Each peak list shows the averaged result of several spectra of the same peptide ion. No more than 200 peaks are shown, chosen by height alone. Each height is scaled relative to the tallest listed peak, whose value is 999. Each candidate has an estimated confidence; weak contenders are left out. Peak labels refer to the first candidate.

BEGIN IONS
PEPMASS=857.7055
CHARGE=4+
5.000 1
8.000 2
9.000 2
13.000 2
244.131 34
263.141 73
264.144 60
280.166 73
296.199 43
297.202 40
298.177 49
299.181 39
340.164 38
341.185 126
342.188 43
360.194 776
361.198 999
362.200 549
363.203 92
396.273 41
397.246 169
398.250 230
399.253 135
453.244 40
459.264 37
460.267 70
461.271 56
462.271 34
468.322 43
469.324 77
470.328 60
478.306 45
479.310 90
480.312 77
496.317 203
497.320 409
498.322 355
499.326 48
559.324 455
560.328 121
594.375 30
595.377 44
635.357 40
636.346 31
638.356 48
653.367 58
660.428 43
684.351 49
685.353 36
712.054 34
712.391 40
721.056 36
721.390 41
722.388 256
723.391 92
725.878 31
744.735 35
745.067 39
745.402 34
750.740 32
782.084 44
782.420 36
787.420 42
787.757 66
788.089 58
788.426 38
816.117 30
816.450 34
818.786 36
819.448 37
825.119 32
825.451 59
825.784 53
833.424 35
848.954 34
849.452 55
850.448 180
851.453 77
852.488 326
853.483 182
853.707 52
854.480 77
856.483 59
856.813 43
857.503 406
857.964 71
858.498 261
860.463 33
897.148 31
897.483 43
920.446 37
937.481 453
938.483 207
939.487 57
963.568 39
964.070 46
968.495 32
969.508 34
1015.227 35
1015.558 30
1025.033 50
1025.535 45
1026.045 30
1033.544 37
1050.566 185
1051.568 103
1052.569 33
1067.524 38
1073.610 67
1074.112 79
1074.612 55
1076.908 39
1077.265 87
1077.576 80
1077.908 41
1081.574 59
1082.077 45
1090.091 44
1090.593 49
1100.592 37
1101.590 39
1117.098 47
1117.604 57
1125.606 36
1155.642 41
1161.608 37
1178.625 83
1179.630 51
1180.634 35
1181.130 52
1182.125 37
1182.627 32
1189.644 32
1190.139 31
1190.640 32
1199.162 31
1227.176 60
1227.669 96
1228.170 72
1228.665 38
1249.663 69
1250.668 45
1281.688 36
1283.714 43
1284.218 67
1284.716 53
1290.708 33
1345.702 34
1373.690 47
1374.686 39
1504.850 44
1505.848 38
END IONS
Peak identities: {"360.194": "int YPV", "559.324": "y5", "937.481": "y8", "722.388": "y6", "938.483": "y8 M+1", "1050.566": "y9", "850.448": "y7", "560.328": "y5 M+1", "1051.568": "y9 M+1", "723.391": "y6 M+1", "1178.625": "y10", "851.453": "y7 M+1", "280.166": "y5^2", "1249.663": "y11", "1081.574": "b20-NH3^2", "1117.604": "b21-NH3^2 M+1", "939.487": "y8 M+2", "1179.630": "y10 M+1", "1025.033": "b19-NH3^2", "1090.593": "b20^2 M+1", "1117.098": "b21-NH3^2", "1250.668": "y11 M+1", "1025.535": "b19-NH3^2 M+1", "1082.077": "b20-NH3^2 M+1", "1090.091": "b20^2", "1076.908": "y29^3", "920.446": "y8-NH3", "1100.592": "y30^3", "1161.608": "y10-NH3", "1033.544": "b19^2", "1125.606": "b21^2", "833.424": "y7-NH3", "1180.634": "y10 M+2", "969.508": "b10", "1052.569": "y9 M+2", "1189.644": "b22^2", "1190.640": "b22^2 M+2", "750.740": "b21^3", "968.495": "b18-NH3^2", "1190.139": "b22^2 M+1", "725.878": "b14-NH3^2", "1026.045": "b19-NH3^2 M+2"}
Proposed peptide: QAGEGEAVKVDLNRPMKEILAQLSQYPVSTR (0.90)
Calculated mass: 3426.7929 Da; Protein: Fumarate hydratase class I, anaerobic (fumB, P14407); Location: 352-382; Organism: Escherichia coli

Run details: The sample was taken from Escherichia coli. Method used for fragmentation: HCD.